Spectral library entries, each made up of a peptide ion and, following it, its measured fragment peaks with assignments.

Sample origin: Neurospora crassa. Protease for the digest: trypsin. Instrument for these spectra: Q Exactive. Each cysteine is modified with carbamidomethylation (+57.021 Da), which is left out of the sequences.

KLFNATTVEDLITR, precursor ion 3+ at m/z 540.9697
101.072 12
102.056 26 immonium E
104.054 11
110.072 37
116.071 4
120.081 67 immonium F
129.067 5
129.103 56
130.066 9
130.087 12
136.076 21
141.103 4
143.082 6
143.118 5
147.113 20
156.077 5
157.134 22
158.093 11 y1-NH3
159.092 13
169.134 18
171.076 4
173.129 26 int TV-CO
175.120 58 y1
183.150 13
184.074 19
185.093 5
185.129 21
185.166 43
187.145 23 int IT-CO
188.104 4
197.129 15 int IT-H2O
199.072 5
199.181 36 int LI-CO
201.087 23
201.124 30 int TV
211.145 10
213.160 11
215.139 14 int IT
216.099 14
226.119 4
227.067 9 int ED-H2O
227.176 34 int LI
229.119 16 int VE
243.134 30
245.078 11 int ED
259.140 18 y2-NH3
260.198 4
262.120 5 int FN
266.162 4
267.244 4
268.166 5
269.125 4
269.151 4
276.167 52 y2
284.173 16
294.182 9
296.163 5
298.213 18
310.214 4
312.206 4
314.172 100
320.678 4
329.690 4
333.157 11 int FNA
344.147 5 int VED
356.219 12
358.161 12 int EDL
370.709 10
372.227 10 b3-NH3
379.716 11 b7-H2O++
382.236 5
389.252 72 b3
399.262 16
406.244 4
427.257 19
441.252 5
485.309 5 y4-NH3
486.274 18 b4-NH3
502.336 75 y4
557.316 5
574.341 21 b5
575.337 9
617.363 88 y5
657.369 13 b6-H2O
677.352 5
728.394 18 y6-H2O
740.429 18
741.405 10
746.405 100 y6
748.395 12
758.417 22 b7-H2O
759.409 13 b7-NH3
771.471 21
776.432 19 b7
845.475 24 y7
870.539 6
871.404 16
932.499 5
946.515 13 y8
1119.573 5 b10
Reliability: 0.99

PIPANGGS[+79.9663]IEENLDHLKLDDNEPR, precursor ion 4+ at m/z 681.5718
101.071 18
102.056 26 immonium E
104.053 5
110.064 5
110.072 57 immonium H
112.051 16
112.088 9 immonium R-NH3
115.087 10
120.081 70
129.066 4
129.103 76
130.087 14
136.063 33
136.076 37
141.102 32
143.118 21
147.113 18
152.057 24
155.082 5
155.119 9
157.135 11
158.093 9 y1-NH3
159.077 8
159.092 9
167.081 7
169.098 28
169.134 9
171.113 15
173.093 9
173.129 9
175.119 54 y1
183.114 10
183.149 100 a2
184.074 36
185.094 9
186.125 5
187.071 5
187.145 10
197.128 17
200.141 5
201.124 14
211.144 23 b2
212.104 11
213.087 11
215.140 13
216.099 8
226.120 9
228.135 5
229.120 5
240.135 5
241.083 5
242.150 4
244.166 27
251.151 9
255.147 5 y2-NH3
268.165 28
269.163 4
272.172 58 y2
276.152 12
283.139 7 int PAN
286.178 4
297.159 4
302.706 23
330.062 5
357.252 15
385.247 15
430.237 4
432.724 5
471.306 9
505.277 5
506.278 9
515.258 19 y4
539.325 5
552.317 5
568.360 9
618.818 4 y10++
619.323 5 y10++ isotope
624.299 5
630.288 11 y5
632.840 5
633.326 9
640.377 11
641.244 11
676.341 11 y11++
745.312 5 y6
780.399 4
789.907 5 y13++
826.336 4
854.422 15 y14++
858.399 17 y7
864.437 58
909.943 4 y15-H2O++
918.940 9 y15++
921.010 9
952.498 4
977.519 14
986.492 15 y8
1099.578 5 y9
1147.622 8
1236.618 5
Reliability: 0.99

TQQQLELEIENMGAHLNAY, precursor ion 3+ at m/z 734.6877
101.072 28 immonium Q
102.056 63 immonium E
104.053 17 immonium M
110.072 95 immonium H
119.082 28
120.081 87
129.066 16
129.103 61
130.087 10
136.076 100 immonium Y
143.118 30
146.093 11
147.113 22
157.134 15
158.092 16
159.093 11
165.055 38
169.134 10
171.114 26
175.120 49
182.082 77 y1
183.151 10
184.074 88
185.129 15
186.088 13
187.073 10
195.077 18
197.129 35
199.182 10
201.125 11
212.104 21 b2-H2O
213.088 11 b2-NH3
215.140 48
216.098 11
223.156 15
225.123 17
226.083 13
230.114 48 b2
239.115 14
240.098 25
242.151 11
243.134 72
251.151 25
253.120 24 y2
257.126 38
266.126 36 int GAH
271.178 10
284.197 28
325.189 15
334.141 12
341.147 14 b3-NH3
353.184 22 int QLE-H2O
354.165 13
358.174 23 b3
365.194 12 int HLN
368.159 21
371.195 10 int QLE
379.209 18 int GAHL
436.229 21 int AHLN
458.310 21
469.204 11 b4-NH3
481.242 15
482.224 21
486.229 29 b4
493.252 15
511.201 13
517.303 11
531.292 10
564.288 26
582.296 14 b5-NH3
599.316 28 b5
600.277 14 y5-NH3
617.312 19 y5
624.292 14
640.258 10
644.369 12
688.366 11
710.345 21 b6-H2O
711.333 20 b6-NH3
717.395 11
725.350 10
728.356 46 b6
738.344 13
745.366 20 y7
757.453 19
824.416 12 b7-NH3
830.467 24
841.450 14 b7
867.402 10
870.549 28
901.500 16
902.517 11
952.476 12 b8-H2O
953.471 13 b8-NH3
969.613 25
970.468 17 b8
990.460 11 y9
1002.553 11
1116.594 14
1187.630 10
Reliability: 0.99

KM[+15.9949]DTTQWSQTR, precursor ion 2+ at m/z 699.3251
100.809 3
101.108 5 a1
102.056 15
110.072 8
112.087 6 immonium R-NH3
115.087 6
116.071 6
123.126 4
126.055 5
129.103 100
130.087 5
136.076 13
140.071 4
141.270 3
147.113 16
154.744 3
156.114 7
157.108 4 y1-H2O
158.093 14 y1-NH3
159.186 3
167.118 4
175.120 95 y1
177.103 4
185.092 6
187.073 4
189.088 4
195.113 5
197.129 6
203.103 12
212.140 8 b2-CH4SO
217.082 8
240.134 7
246.157 7
251.103 4
261.156 7
271.176 25
275.169 3
276.169 3 y2
298.104 8
298.186 3
309.158 5
327.130 6
327.167 6 b3-CH4SO
328.175 3
365.186 5
374.241 19
383.192 14
390.198 4
401.288 15
404.229 4 y3
411.188 7
424.183 17
444.282 5
491.259 7 y4
498.266 6
500.247 38
525.248 4
552.242 4
570.252 5
584.280 4
586.321 5
599.317 34
601.296 21
614.325 5
641.302 5
652.365 4
667.339 36
668.370 25
670.390 23
671.397 25
677.334 17 y5
678.329 4
680.366 12
681.342 5
682.384 17
685.363 7
805.397 8 y6
906.432 8 y7
1007.485 7 y8
1122.510 24 b9
1138.498 6
1205.540 20 b10-H2O
1269.549 5 y10
Reliability: 0.99

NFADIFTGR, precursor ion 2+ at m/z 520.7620
101.072 4
102.056 4
105.067 15
110.072 13
112.088 7 immonium R-NH3
115.051 8
115.087 5
116.071 4
120.081 100 immonium F
129.103 37
130.066 17
130.087 10
132.081 8
136.076 26
141.103 4
143.082 6
143.118 9
147.113 20
155.082 3
158.093 9 y1-NH3
159.092 9
171.114 10
172.076 5
173.130 7
175.087 11
175.120 37 y1
181.061 6
181.097 7
183.113 5
183.150 11
184.074 10
186.089 3
187.087 9
191.119 5
199.108 6
199.181 14
201.124 54
204.134 6
211.145 6
212.104 13
215.115 3 y2-NH3
216.098 5
217.082 3
217.099 15
219.114 3
219.150 8
227.176 5
228.136 4
229.118 23
232.141 3 y2
233.166 7
234.124 57 a2
245.093 7 b2-NH3
246.125 9
247.149 9
249.123 4
257.161 9
260.197 11
261.161 5
262.119 16 b2
274.120 10
275.172 6
281.125 3
288.202 4
294.183 5
299.136 4
300.157 4 int ADI
301.153 7
316.130 4 b3-NH3
316.163 6 y3-NH3
325.188 6
333.154 5 b3
333.191 7 y3
334.139 4 int FAD
357.251 5
358.255 7
375.226 4
422.240 5
440.216 15
448.226 6
449.225 6
463.235 11 y4-NH3
480.259 27 y4
528.390 8
569.305 3
593.343 41 y5
595.289 3
596.293 4
699.406 17
708.371 28 y6
744.461 7
764.452 4
779.407 45 y7
812.364 7
825.426 4
843.532 7
865.433 4
936.459 9
944.584 8
1017.579 4
Reliability: 0.99

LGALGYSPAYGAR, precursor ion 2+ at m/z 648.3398
101.072 7 int GA-CO
102.055 4
110.072 16
112.088 2 immonium R-NH3
115.087 7
116.071 3
120.081 22
129.067 3 int GA
129.103 37
130.087 7
136.076 24 immonium Y
141.103 3 int PA-CO
143.118 25 a2
145.098 2
147.113 10
155.082 3
157.134 10 int AL-CO
158.093 7 y1-NH3
159.092 7
159.113 6
169.098 5 int PA
169.134 10
171.113 88 b2
172.073 3
173.093 5
173.129 5
175.120 28 y1
183.113 6
183.150 5
185.093 6 int SP
185.129 3 int AL
185.166 3
186.124 2
197.129 26
199.181 17
201.124 6
214.155 6 a3
227.177 3
228.134 9
229.118 5
239.115 7
240.098 5
240.135 9
242.151 95 b3
246.157 2 y2
254.151 3
256.130 3 int SPA
258.108 5
261.158 5
262.119 5
271.177 7
274.187 6
275.208 3
285.157 6
289.155 5
299.170 10 int GALG
303.177 6 y3
310.213 6
317.669 6 y6++
325.186 3
327.240 12
333.190 5
353.219 2
360.192 7
367.234 3
370.246 3
384.260 3
434.241 6
449.214 7 y4-NH3
500.280 2
503.297 5
557.306 5 b6-H2O
574.333 9
601.330 13
617.306 8 y6-NH3
634.332 50 y6
656.430 7
691.353 5
716.353 5
721.365 49 y7
735.449 5
770.458 20
787.391 10
794.359 5
795.383 2
827.475 41
870.468 2
884.426 28 y8
900.475 3
907.447 2
938.499 3
941.449 100 y9
945.592 3
956.519 31
957.508 8
1054.535 16 y10
1055.565 11
1071.543 16
1125.557 5
1182.583 6 y12
Reliability: 0.99